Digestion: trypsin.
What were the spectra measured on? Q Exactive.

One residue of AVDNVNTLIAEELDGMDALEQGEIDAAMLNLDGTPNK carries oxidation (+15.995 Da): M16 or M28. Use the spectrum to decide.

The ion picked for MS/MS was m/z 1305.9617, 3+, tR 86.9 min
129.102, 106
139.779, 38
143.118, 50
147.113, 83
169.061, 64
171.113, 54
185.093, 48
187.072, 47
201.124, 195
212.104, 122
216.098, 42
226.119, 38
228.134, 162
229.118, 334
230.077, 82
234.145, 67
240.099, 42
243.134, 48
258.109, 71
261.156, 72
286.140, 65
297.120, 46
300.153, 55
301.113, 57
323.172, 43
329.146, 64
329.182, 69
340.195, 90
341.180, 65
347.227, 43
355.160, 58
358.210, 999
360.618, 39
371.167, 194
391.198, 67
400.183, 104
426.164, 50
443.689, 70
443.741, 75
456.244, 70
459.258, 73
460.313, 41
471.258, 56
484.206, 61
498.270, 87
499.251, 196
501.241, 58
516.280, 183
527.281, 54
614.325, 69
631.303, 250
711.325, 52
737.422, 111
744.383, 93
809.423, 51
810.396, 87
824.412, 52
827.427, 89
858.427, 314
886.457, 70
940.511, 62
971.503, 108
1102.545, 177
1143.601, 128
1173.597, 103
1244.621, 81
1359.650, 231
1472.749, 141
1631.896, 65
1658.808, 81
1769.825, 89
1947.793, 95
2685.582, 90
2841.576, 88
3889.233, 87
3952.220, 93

The modification is on M16: AVDNVNTLIAEELDGM[+15.9949]DALEQGEIDAAMLNLDGTPNK. Localization to M16 is in line with y10 at 1102.545, y13 at 1359.650 and y14 at 1472.749; localization to M28 is not.

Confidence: 99%
Peak annotations: 147.113 = y1 +K | 261.156 = y2 +N | 358.210 = y3 +P | 459.258 = y4 +T | 516.280 = y5 +G | 631.303 = y6 +D | 744.383 = y7 +L | 858.427 = y8 +N | 971.503 = y9 +L | 1102.545 = y10 +M | 1173.597 = y11 +A | 1244.621 = y12 +A | 1359.650 = y13 +D | 1472.749 = y14 +I | 1658.808 = y16 +GE | 171.113 = b2 +AV | 286.140 = b3 +D | 400.183 = b4 +N | 499.251 = b5 +V | 827.427 = b8 +NTL | 940.511 = b9 +I | 129.102 = y1-18 | 341.180 = y3-17 | 498.270 = y5-18 | 1769.825 = y17-17 | 809.423 = b8-18 | 810.396 = b8-17 | 143.118 = a2 | 471.258 = a5 | 187.072 = DA internal | 212.104 = PN internal | 216.098 = NT internal | 228.134 = LN internal | 230.077 = DN internal | 240.099 = EQ-18 internal | 243.134 = EL internal | 258.109 = EQ internal | 300.153 = DAL internal | 329.146 = VDN internal | 329.182 = NTL internal
Another precursor seems to contribute: DLLNASPSSATALDIYEINYLLSK (2+, m/z 1306.19): 229.118 = b2 | 234.145 = y2 | 347.227 = y3 | 456.244 = b4 | 460.313 = y4 | 527.281 = b5 | 737.422 = y6